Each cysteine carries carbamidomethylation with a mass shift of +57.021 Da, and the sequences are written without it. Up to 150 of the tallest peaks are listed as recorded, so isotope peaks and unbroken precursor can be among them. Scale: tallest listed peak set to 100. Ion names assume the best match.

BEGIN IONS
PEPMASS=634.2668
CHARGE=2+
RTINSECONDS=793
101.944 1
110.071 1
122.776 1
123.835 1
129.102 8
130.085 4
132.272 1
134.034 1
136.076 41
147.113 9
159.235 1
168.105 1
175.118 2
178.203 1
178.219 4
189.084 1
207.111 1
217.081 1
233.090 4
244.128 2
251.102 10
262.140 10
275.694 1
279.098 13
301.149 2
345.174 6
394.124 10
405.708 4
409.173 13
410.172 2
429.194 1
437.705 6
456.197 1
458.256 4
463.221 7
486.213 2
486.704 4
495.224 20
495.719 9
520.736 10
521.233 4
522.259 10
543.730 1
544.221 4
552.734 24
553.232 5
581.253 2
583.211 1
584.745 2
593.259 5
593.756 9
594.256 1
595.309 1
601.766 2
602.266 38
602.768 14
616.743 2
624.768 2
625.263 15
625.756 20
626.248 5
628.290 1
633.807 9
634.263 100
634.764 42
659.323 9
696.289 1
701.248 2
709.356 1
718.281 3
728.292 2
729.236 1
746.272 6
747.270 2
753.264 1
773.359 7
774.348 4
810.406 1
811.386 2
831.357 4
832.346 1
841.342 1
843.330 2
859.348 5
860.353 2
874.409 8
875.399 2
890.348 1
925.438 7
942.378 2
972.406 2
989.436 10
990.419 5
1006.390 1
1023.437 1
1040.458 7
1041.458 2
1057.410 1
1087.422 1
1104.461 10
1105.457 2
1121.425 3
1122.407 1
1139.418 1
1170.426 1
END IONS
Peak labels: 147.113 is y1, 262.140 is y2, 409.173 is y3, 522.259 is y4, 659.323 is y5, 773.359 is y6, 874.409 is y7, 437.705 is y7^2+, 989.436 is y8, 495.224 is y8^2+, 1104.461 is y9, 552.734 is y9^2+, 279.098 is b2, 394.124 is b3, 746.272 is b6, 859.348 is b7, 1006.390 is b8, 1121.425 is b9, 129.102 is y1-18, 130.085 is y1-17, 244.128 is y2-18, 345.174 is y3-64, 458.256 is y4-64, 709.356 is y6-64, 810.406 is y7-64, 405.708 is y7-64^2+, 429.194 is y7-17^2+, 925.438 is y8-64, 972.406 is y8-17, 463.221 is y8-64^2+, 486.213 is y8-18^2+, 486.704 is y8-17^2+, 1040.458 is y9-64, 520.736 is y9-64^2+, 543.730 is y9-18^2+, 544.221 is y9-17^2+, 841.342 is b7-18, 1057.410 is b9-64, 251.102 is a2, 718.281 is a6, 831.357 is a7, 602.266 is precursor-64^2+, 625.263 is precursor-18^2+, 625.756 is precursor-17^2+, 634.263 is precursor^2+, 189.084 is DT-28 internal, 217.081 is DT internal, 110.071 is immonium H, 136.076 is immonium Y, 410.172 is y3 M+1, 495.719 is y8^2+ M+1, 521.233 is y9-64^2+ M+1, 553.232 is y9^2+ M+1, 602.768 is precursor-64^2+ M+1, 626.248 is precursor-17^2+ M+1, 634.764 is precursor^2+ M+1, 747.270 is b6 M+1, 860.353 is b7 M+1, 875.399 is y7 M+1, 1041.458 is y9-64 M+1, 1105.457 is y9 M+1
Best candidate: YDDTNHIM(ox)DK
Conf.: 0.99
Could also be: none
Mods: oxidation on M8; Share of listed intensity explained: 87%; Bonds covered: 9 of 9; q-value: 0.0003

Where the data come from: The sample: run type: standard; material: synthetic tryptic peptide pool. Instrument used: Orbitrap Fusion ETD. Fragmentation used: HCD. Material: synthetic peptides.